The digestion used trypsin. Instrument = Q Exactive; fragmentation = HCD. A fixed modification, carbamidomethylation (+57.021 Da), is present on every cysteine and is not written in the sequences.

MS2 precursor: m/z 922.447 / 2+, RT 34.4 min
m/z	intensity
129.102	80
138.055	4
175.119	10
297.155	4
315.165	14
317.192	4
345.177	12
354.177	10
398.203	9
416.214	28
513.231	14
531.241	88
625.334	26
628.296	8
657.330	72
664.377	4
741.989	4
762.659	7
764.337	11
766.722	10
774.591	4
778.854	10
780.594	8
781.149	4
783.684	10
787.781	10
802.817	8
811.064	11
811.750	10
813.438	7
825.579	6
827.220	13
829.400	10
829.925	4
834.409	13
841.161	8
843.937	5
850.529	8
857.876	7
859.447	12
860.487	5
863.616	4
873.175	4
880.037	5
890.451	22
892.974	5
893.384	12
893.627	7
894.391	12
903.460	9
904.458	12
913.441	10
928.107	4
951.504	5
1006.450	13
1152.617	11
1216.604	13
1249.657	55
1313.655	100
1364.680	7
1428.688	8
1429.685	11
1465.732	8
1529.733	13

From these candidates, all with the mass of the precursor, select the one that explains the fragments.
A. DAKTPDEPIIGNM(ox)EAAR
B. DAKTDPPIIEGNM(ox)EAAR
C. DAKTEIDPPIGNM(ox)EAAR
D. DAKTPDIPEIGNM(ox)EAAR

B

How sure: 99%
Ion assignments: y1 175.119 | y3 317.192 | y7 764.337 | y8 893.384 | y9 1006.450 | y11 1216.604 | y12 1313.655 | y12(2+) 657.330 | y13 1428.688 | y14 1529.733 | b3 315.165 | b4 416.214 | b5 531.241 | b6 628.296 | b9 951.504 | y12-CH4SO 1249.657 | y12-CH4SO(2+) 625.334 | y13-CH4SO 1364.680 | y14-CH4SO 1465.732 | b3-H2O 297.155 | b4-H2O 398.203 | b5-H2O 513.231 | parent-CH4SO(2+) 890.451 | parent-H2O(2+) 913.441 | int(KTD) 345.177 | y8 M+1 894.391 | y13 M+1 1429.685